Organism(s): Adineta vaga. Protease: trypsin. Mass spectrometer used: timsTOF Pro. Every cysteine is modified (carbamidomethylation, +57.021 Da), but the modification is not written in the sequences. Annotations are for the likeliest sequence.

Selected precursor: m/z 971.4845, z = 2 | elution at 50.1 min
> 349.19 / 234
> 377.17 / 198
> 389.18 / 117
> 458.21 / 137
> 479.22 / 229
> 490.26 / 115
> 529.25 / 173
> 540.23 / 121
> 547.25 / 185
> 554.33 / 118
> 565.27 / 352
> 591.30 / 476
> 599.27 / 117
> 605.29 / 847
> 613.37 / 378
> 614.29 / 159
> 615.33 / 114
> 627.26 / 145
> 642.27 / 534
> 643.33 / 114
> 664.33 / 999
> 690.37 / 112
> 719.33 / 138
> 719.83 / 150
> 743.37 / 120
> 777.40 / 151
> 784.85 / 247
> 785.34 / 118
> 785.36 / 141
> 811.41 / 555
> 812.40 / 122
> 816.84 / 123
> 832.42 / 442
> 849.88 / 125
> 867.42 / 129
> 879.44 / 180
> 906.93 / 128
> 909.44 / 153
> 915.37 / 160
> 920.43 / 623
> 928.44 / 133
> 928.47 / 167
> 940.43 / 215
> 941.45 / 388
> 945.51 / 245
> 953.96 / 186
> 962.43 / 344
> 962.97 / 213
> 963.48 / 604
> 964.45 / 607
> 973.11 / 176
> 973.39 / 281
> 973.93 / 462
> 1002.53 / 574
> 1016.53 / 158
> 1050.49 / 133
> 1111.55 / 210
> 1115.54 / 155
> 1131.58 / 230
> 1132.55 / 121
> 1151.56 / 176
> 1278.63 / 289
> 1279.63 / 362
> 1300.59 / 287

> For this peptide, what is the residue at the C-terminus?
It is lysine (K).

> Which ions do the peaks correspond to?
605.29 = y5, 832.42 = y7, 945.51 = y8, 1002.53 = y9, 1131.58 = y10, 1278.63 = y11, 349.19 = b3, 565.27 = b5, 664.33 = b6, 811.41 = b7, 940.43 = b8, 928.47 = y8-NH3, 547.25 = b5-H2O, 962.97 = prec-NH3++, 479.22 = int YSEV, 1279.63 = y11 M+1

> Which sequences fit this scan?
GKYSEVFEGINITNNEK
P(correct): 99%
Close rivals: none found
Another precursor seems to contribute: LMEMHGESYSSVTVDEK (2+), giving 490.26 = y4, 591.30 = y5, 642.27 = b5, 690.37 = y6, 915.37 = b8, 1300.59 = y12